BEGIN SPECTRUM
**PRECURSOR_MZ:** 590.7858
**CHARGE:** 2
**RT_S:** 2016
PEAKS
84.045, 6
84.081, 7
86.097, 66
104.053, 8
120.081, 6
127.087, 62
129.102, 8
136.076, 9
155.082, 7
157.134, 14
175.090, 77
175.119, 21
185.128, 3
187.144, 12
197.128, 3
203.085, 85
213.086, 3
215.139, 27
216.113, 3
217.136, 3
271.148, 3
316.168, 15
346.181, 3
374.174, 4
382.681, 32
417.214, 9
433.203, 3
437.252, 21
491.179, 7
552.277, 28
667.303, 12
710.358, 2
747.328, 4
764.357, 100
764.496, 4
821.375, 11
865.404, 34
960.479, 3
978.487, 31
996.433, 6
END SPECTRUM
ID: AMLTPDDYVR (firm)
Molecular formula: C51H81N13O17S | Precursor mass error: -2.0 ppm | Bonds covered: 7 of 9 | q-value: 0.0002 | Precursor neutral mass: 1179.557 Da | Specificity: one end was not made by the enzyme | Order not fixed by the main ion series: A1-M2, Y8-V9
Explained peaks: 175.119 y1, 437.252 y3, 552.277 y4, 667.303 y5, 764.357 y6, 382.681 y6^2, 865.404 y7, 433.203 y7^2, 978.487 y8, 203.085 b2, 316.168 b3, 417.214 b4, 747.328 y6-NH3, 960.479 y8-H2O, 175.090 a2, 187.144 internal-LT-CO, 197.128 internal-LT-H2O, 213.086 internal-PD, 215.139 internal-LT, 346.181 internal-MLT, 491.179 internal-PDDY, 86.097 imm L/I, 104.053 imm M, 136.076 imm Y

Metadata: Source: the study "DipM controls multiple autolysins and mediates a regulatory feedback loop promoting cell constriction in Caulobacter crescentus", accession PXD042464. The sample under study is from Caulobacter vibrioides. Sample details: strain: NA1000 derivative; material: cells; extract: anti-FLAG co-immunoprecipitation after formaldehyde crosslinking. Peptides were produced with trypsin as the protease. Instrument: Q Exactive Plus; fragmentation: HCD.